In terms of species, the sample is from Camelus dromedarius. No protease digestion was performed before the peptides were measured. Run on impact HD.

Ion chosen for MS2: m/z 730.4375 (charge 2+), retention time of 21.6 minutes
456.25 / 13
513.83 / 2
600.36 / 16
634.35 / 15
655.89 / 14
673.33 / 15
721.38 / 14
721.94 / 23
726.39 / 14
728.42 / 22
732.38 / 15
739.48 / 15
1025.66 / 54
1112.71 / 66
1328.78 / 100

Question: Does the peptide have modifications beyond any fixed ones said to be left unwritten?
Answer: None to report.

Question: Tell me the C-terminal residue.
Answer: Leucine or isoleucine, i.e. L/I.

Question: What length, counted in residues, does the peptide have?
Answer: Residue count: 13.

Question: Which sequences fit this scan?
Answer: IERIKVSKASSEL (0.99)

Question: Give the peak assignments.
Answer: 634.35 y6, 721.38 y7, 739.48 b6, 1025.66 b9, 1112.71 b10, 600.36 b11 2+, 1328.78 b12, 655.89 b12-H2O 2+, 721.94 p-NH3 2+

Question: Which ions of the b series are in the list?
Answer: b6, b9, b10, b11 and b12.

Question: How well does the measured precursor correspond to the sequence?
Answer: The computed m/z is 730.4276; the error is therefore +13.6 ppm.

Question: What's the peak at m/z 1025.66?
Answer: Peak m/z 1025.66 -> b9: the first 9 residues (IERIKVSKA), charge 1+.

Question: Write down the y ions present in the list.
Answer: y6 and y7.